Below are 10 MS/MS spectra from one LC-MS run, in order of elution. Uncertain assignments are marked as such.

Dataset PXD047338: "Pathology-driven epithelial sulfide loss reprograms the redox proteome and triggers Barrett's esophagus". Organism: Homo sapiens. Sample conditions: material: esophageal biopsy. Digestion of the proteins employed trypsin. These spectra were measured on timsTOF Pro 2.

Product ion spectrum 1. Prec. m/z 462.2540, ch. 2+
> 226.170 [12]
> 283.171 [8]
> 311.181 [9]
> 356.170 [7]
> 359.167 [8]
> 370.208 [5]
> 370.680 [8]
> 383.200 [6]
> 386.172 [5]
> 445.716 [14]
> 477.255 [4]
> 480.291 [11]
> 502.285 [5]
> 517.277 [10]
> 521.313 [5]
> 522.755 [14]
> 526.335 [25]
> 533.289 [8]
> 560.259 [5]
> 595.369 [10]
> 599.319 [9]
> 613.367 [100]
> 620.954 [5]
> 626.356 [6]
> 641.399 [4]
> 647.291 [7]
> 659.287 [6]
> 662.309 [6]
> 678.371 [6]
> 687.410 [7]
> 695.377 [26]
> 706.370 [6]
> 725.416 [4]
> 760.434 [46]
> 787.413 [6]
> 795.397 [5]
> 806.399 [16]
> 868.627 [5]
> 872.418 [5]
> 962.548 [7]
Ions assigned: 526.335 -> y5, 613.367 -> y6 +S, 760.434 -> y7 +F, 370.208 -> SGPK internal
ID: YFSGPKPK 90%

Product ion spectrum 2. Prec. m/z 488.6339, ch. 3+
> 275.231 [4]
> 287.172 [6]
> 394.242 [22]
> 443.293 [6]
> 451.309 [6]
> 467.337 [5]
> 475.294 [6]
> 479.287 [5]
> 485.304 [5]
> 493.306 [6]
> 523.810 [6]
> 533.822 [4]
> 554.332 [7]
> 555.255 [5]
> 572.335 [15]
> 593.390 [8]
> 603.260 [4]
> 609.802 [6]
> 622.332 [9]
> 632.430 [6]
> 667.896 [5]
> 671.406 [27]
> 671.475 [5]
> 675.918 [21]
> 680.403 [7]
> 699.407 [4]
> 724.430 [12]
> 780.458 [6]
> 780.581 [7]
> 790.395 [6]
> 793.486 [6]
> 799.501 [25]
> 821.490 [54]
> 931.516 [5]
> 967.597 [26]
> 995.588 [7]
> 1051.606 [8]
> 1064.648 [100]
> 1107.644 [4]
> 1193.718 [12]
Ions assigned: 443.293 -> y4, 572.335 -> y5 +E, 671.406 -> y6 +V, 799.501 -> y7 +K, 967.597 -> y9 +PA, 1064.648 -> y10 +P, 675.918 -> y13++ +SAK, 793.486 -> b8, 554.332 -> y5-H2O, 475.294 -> y9-H2O++, 287.172 -> SAK internal, 394.242 -> AKPP internal
ID: LSAKPPAKVEAKPK 99%

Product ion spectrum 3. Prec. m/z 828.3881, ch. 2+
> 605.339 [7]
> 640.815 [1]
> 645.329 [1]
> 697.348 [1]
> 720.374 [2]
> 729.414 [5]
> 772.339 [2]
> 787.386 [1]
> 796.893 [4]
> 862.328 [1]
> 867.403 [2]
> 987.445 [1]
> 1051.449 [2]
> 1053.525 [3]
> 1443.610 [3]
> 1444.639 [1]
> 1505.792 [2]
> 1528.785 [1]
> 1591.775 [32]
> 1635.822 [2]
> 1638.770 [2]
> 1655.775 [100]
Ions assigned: 605.339 -> y5, 720.374 -> y6 +D, 867.403 -> y7 +M[Oxidation], 1443.610 -> y12, 1051.449 -> b9, 987.445 -> b9-CH4SO, 1655.775 -> p
ID: LVM[Oxidation]EDGKM[Oxidation]DPVAYR 90%

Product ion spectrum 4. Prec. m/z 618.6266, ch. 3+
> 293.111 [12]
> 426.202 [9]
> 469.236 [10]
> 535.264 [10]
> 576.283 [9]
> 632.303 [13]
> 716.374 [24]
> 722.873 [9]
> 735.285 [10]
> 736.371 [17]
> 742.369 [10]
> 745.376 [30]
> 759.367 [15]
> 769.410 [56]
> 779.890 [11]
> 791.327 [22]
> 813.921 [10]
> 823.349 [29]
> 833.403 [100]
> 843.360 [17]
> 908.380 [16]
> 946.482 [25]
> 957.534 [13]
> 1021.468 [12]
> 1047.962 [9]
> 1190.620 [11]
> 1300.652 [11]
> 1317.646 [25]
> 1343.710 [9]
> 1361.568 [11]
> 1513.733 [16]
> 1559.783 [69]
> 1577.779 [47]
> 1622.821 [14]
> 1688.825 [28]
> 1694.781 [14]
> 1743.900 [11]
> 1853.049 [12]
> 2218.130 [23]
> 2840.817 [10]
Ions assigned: 833.403 -> y7, 946.482 -> y8 +L, 1577.779 -> y13, 908.380 -> b7, 1021.468 -> b8 +L, 769.410 -> y7-CH4SO, 1559.783 -> y13-H2O, 1688.825 -> y14-H2O, 469.236 -> PENK internal, 632.303 -> PENKY internal
ID: M[Oxidation]EPENKYLPELM[Oxidation]AEK 60%

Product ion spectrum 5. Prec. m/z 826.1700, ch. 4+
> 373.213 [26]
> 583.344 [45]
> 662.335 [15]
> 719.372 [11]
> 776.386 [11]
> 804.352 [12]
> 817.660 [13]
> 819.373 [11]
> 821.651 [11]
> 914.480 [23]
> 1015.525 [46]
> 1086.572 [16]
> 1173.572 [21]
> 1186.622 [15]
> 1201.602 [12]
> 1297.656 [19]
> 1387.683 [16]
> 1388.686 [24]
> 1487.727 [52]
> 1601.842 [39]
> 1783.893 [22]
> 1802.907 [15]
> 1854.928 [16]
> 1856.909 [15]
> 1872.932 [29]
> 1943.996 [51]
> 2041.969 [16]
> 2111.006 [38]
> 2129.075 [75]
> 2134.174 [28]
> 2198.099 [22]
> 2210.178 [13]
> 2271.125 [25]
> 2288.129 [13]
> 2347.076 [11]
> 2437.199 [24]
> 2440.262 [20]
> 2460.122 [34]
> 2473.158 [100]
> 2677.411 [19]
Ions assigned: 373.213 -> y3 +PEK, 583.344 -> y5 +PL, 914.480 -> y8 +TTE, 1015.525 -> y9 +T, 1086.572 -> y10 +A, 1388.686 -> b15, 1487.727 -> b16 +V, 1872.932 -> b20, 1943.996 -> b21 +A, 2129.075 -> b23 +NA, 1783.893 -> b19-H2O, 1854.928 -> b20-H2O, 2198.099 -> b24-H2O, 821.651 -> p-H2O++++
ID: SKVGGTKPAGGDFGEVLNSAANASATTTEPLPEK 90%

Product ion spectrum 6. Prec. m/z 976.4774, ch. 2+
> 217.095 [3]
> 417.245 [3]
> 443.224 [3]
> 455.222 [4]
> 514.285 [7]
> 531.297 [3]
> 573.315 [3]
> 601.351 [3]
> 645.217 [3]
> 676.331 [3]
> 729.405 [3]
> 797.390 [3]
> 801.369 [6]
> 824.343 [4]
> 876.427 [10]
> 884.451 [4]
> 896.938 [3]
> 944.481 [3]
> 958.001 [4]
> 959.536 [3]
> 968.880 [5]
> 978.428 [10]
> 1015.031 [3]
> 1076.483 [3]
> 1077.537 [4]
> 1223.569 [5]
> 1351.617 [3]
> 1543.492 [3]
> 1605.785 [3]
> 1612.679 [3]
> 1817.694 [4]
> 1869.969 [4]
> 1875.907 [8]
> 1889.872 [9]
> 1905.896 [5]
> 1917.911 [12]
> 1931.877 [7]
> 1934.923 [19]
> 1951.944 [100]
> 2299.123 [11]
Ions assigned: 417.245 -> y3 +ELR, 1223.569 -> y10, 1351.617 -> y11 +Q, 676.331 -> y11++, 514.285 -> b5, 876.427 -> b8 +SQM[Oxidation], 1076.483 -> b10 +AE, 1605.785 -> y14-NH3, 1951.944 -> p
ID: LTDLASQM[Oxidation]AEM[Oxidation]QLAELR 90%

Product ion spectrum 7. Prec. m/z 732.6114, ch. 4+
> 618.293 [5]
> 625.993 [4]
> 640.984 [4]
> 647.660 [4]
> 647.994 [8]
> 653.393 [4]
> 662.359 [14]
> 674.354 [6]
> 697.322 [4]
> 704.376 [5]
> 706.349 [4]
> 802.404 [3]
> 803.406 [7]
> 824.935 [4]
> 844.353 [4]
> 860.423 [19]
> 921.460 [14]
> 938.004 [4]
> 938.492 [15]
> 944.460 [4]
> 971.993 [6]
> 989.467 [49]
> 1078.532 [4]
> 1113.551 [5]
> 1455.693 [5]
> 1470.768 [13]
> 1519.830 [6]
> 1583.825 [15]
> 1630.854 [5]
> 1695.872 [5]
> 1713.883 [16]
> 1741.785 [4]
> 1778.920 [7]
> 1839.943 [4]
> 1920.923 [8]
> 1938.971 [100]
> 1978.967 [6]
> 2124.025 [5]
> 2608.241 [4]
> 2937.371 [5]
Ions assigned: 653.393 -> y6, 662.359 -> y11++, 1470.768 -> y12 +M[Oxidation], 1583.825 -> y13 +L, 921.460 -> y15++ +EE, 1938.971 -> y16 +P, 674.354 -> b6, 803.406 -> b7 +E, 860.423 -> b8 +G, 989.467 -> b9 +E, 1519.830 -> y13-CH4SO, 1695.872 -> y14-NH3
ID: KLNFNGEGEPEELM[Oxidation]VDNWRPAQPLK 90%

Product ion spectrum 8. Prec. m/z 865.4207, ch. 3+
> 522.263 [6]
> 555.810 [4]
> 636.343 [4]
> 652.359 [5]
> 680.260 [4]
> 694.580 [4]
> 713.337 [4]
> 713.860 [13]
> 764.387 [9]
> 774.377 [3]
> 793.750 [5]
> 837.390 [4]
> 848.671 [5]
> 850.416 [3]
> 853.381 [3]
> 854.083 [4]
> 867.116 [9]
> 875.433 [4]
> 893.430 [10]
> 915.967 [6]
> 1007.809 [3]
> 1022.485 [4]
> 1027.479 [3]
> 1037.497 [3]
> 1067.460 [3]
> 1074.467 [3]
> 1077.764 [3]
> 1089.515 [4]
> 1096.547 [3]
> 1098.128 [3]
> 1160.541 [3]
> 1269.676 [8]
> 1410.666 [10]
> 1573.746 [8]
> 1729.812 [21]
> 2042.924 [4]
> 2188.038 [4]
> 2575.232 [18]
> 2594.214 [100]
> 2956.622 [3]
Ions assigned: 522.263 -> y4, 764.387 -> y6 +EL, 893.430 -> y7 +E, 713.860 -> b12++, 1573.746 -> b13 +F, 2188.038 -> b18, 875.433 -> y7-H2O
ID: KFVHLLDQSDQDFQEELDLM[Oxidation]K 90%

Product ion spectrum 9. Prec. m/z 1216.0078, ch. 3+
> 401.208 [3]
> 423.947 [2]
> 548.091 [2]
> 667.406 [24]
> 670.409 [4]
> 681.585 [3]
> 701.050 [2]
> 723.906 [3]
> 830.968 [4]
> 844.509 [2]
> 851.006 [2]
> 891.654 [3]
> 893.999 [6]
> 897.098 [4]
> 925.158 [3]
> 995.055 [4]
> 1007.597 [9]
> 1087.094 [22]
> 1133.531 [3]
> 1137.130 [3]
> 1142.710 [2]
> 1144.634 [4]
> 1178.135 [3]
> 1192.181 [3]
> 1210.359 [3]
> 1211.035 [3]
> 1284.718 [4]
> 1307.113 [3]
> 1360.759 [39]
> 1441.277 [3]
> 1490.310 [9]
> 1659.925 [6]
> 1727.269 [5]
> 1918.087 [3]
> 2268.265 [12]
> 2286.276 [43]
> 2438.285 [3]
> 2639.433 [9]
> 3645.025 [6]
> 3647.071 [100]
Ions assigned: 667.406 -> y7, 1007.597 -> y11, 1360.759 -> y15, 1144.634 -> y38+++, 401.208 -> b4, 1659.925 -> b17, 1087.094 -> b24++, 2286.276 -> b25 +I, 1192.181 -> b26++ +P, 1284.718 -> b28++ +GQ, 2639.433 -> b29 +A, 1490.310 -> b33++, 893.999 -> b19-NH3++, 2268.265 -> b25-H2O, 1210.359 -> p-NH3+++
ID: TIEGLRGPPPSGIATLVSGIAGGAIPGQAPGSVPGPGLVK 60%

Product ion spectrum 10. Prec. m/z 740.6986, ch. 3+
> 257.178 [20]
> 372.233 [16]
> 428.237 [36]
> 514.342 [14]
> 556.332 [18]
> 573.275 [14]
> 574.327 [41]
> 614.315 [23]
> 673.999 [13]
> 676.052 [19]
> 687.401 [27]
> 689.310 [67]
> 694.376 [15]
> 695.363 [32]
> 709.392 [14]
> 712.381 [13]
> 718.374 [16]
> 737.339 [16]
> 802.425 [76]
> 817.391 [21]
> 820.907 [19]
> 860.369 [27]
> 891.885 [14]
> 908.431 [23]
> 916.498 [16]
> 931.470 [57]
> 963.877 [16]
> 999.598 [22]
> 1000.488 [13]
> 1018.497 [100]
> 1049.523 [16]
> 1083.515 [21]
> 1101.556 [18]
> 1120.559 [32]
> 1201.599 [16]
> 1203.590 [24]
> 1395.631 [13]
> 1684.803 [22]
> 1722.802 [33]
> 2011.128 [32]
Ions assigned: 574.327 -> y5, 687.401 -> y6 +L, 802.425 -> y7 +D, 931.470 -> y8 +E, 1018.497 -> y9 +S, 1395.631 -> y12 +EM[Oxidation]T, 1101.556 -> b11, 1000.488 -> y9-H2O, 689.310 -> y12-H2O++, 694.376 -> b8-H2O, 695.363 -> b8-NH3
ID: GAGVTLNVLEM[Oxidation]TSEDLENALK 90%